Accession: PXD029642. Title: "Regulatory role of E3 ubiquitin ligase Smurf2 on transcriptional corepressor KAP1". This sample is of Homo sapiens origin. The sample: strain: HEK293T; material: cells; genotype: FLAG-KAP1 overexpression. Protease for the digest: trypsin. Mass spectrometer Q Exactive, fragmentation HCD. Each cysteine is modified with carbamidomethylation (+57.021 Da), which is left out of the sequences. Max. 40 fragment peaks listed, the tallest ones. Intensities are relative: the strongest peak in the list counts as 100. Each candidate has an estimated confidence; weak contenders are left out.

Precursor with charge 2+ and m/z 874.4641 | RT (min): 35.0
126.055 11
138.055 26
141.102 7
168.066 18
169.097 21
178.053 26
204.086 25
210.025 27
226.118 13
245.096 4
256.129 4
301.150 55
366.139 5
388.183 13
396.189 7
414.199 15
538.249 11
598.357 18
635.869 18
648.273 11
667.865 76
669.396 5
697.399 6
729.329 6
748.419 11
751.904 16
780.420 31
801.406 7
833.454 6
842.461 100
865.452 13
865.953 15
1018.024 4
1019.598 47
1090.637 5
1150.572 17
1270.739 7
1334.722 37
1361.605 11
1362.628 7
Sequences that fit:
* STGPAPM[Oxidation]APPRAPGPLSK 0.85
* STGPAP[Oxidation]MAPPRAPGPLSK 0.05
Mods: oxidation on M7 | Molecular formula: C76H126N22O23S | Calculated mass: 1746.9087 Da | Share of listed intensity explained: 65% | Bond coverage: 8 of 17 | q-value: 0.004 | Protein match: Transcription intermediary factor 1-beta (TRIM28, Q13263) | Location: 417-434 | Observed mass: 1746.914 Da | Peptide ends: one end was not made by the enzyme | Order not shown by the fragments: S1-T2, P4-A5, P6-M7, P9-R11, P13-S17
Fragment matches under the best match: 842.461 (prec-CH4SO++), 667.865 (y13++), 1019.598 (y10+), 1334.722 (y13+), 780.420 (y16++), 169.097 (internal-PA), 598.357 (y6+), 635.869 (y13-CH4SO++), 1150.572 (b12+), 751.904 (y15++), 414.199 (b5+), 865.953 (prec-NH3++), 226.118 (internal-GPA), 865.452 (prec-H2O++), 748.419 (y16-CH4SO++), 396.189 (b5-H2O+), 141.102 (internal-PA-CO), 801.406 (b17++), 729.329 (b8+), 1090.637 (y11+), 669.396 (y7+), 256.129 (internal-TGP), 245.096 (internal-PM[Oxidation])